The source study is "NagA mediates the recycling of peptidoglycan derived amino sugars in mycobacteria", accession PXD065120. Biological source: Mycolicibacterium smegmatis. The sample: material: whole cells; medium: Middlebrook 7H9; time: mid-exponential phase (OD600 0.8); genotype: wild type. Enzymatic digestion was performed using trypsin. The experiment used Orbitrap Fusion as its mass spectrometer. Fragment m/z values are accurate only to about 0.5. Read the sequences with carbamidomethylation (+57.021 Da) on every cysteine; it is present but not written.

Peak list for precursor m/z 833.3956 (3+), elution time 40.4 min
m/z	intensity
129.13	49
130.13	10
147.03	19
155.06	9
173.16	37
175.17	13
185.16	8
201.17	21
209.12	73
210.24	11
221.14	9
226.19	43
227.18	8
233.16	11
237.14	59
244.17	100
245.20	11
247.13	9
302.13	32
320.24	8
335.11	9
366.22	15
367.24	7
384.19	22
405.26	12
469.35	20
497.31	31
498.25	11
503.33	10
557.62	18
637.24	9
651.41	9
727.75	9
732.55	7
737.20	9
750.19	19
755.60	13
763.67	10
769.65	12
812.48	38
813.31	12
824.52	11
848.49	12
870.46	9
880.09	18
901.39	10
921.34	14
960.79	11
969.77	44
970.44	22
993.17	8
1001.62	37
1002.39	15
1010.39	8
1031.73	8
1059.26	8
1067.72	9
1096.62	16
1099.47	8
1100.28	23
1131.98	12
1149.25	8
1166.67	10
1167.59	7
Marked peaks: 147.03 (y1 +K), 244.17 (y2 +P), 503.33 (y4 +MK), 737.20 (y12^2+), 1001.62 (y17^2+), 1131.98 (y19^2+ +M[Oxidation]I), 237.14 (b2 +HV), 384.19 (b3 +M[Oxidation]), 497.31 (b4 +I), 651.41 (b6 +PG), 129.13 (y1-H2O), 226.19 (y2-H2O), 824.52 (y7-H2O), 1096.62 (y9-NH3), 366.22 (b3-H2O), 209.12 (a2), 498.25 (b4 iso1)
Putative peptide: HVM[Oxidation]IPGM[Oxidation]IDEDDDRPIEMKPK [0.90]
Modifications: oxidation on M3 and oxidation on M7; Precursor mass error: -0.1 ppm; Intensity explained: 45%; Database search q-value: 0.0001; Neutral mass: 2497.165 Da